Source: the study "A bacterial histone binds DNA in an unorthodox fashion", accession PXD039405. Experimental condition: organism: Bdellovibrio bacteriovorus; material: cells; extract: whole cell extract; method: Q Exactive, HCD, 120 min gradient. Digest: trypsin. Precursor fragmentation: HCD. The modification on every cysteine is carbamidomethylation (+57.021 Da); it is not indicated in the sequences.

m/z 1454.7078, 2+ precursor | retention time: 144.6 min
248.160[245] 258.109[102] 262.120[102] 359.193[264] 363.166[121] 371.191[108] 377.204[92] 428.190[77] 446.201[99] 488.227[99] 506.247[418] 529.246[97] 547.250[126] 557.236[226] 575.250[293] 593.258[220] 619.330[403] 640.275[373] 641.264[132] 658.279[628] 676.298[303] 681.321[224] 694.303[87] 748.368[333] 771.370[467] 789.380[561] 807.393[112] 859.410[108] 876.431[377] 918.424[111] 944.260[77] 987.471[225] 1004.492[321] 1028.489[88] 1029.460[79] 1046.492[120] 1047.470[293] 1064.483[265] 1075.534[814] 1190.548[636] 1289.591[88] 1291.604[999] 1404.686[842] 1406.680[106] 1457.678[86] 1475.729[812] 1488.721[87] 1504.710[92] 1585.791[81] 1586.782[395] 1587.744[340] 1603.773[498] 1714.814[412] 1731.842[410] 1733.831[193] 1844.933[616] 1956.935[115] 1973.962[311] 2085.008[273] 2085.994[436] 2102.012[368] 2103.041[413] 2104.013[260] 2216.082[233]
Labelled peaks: 248.160 (y2+ +TK), 377.204 (y3+ +E), 506.247 (y4+ +E), 619.330 (y5+ +L), 748.368 (y6+ +E), 876.431 (y7+ +Q), 1004.492 (y8+ +Q), 1075.534 (y9+ +A), 1190.548 (y10+ +D), 1291.604 (y11+ +T), 1404.686 (y12+ +L), 1475.729 (y13+ +A), 1603.773 (y14+ +Q), 1731.842 (y15+ +Q), 1844.933 (y16+ +L), 1973.962 (y17+ +E), 987.471 (y17++), 2102.012 (y18+ +Q), 593.258 (b5+), 694.303 (b6+ +T), 807.393 (b7+ +I), 1064.483 (b9+ +QE), 1504.710 (b13+), 359.193 (y3-H2O+), 488.227 (y4-H2O+), 859.410 (y7-NH3+), 1585.791 (y14-H2O+), 1586.782 (y14-NH3+), 1714.814 (y15-NH3+), 1956.935 (y17-NH3+), 2085.008 (y18-NH3+), 575.250 (b5-H2O+), 676.298 (b6-H2O+), 789.380 (b7-H2O+), 918.424 (b8-NH3+), 1046.492 (b9-H2O+), 1047.470 (b9-NH3+), 258.109 (int. QE), 262.120 (int. FN), 363.166 (int. TFN), 371.191 (int. IQE), 2085.994 (y18-NH3+ isotope)
Peptide call: ETFNTTIQELQQALTDAQQELEETK (prob. 99%)
PTMs: none; Precursor error: +0.9 ppm; Backbone bonds with an ion: 19 of 24; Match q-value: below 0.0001; Species: Bdellovibrio bacteriovorus; Order taken from the database: E1-T5, T24-K25